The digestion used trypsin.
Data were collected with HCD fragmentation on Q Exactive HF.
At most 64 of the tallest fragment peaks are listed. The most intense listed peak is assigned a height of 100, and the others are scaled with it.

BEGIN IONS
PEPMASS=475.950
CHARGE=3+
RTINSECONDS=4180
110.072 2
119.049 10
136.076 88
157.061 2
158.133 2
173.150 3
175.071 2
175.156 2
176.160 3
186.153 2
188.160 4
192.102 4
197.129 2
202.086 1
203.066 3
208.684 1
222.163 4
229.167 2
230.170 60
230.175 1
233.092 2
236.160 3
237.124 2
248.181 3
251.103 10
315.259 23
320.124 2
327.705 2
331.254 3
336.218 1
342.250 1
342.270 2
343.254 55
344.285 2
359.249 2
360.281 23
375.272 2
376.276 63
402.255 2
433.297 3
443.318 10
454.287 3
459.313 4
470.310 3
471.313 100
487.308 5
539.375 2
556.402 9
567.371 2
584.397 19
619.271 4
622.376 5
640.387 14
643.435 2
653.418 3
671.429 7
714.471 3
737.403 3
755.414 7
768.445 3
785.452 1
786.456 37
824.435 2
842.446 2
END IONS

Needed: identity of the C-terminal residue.
It is lysine (K).

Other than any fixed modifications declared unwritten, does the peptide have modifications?
Yes. Modification(s): a TMT 6/10/11-plex tag on the N-terminus and a TMT 6/10/11-plex tag on K8.

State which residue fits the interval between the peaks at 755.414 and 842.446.
The observed gap, 87.032, agrees with the residue mass of serine (S), 87.032.

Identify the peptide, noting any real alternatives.
[TMT6plex]-IQLSDYTK[TMT6plex]
Confidence in the match: 0.99
Competing matches: n/a

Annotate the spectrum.
136.076 (Y immonium), 175.071 (internal SD-28), 203.066 (internal SD), 230.170 (tag ion), 315.259 (a1), 343.254 (b1), 359.249 (y1-17), 376.276 (y1), 443.318 (a2), 454.287 (b2-17), 459.313 (y2-18), 471.313 (b2), 556.402 (a3), 567.371 (b3-17), 584.397 (b3), 622.376 (y3-18), 640.387 (y3), 643.435 (a4), 653.418 (b4-18), 671.429 (b4), 737.403 (y4-18), 755.414 (y4), 768.445 (b5-18), 786.456 (b5), 824.435 (y5-18), 842.446 (y5)

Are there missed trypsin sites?
Zero missed sites.

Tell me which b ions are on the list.
b1, b2, b3, b4 and b5.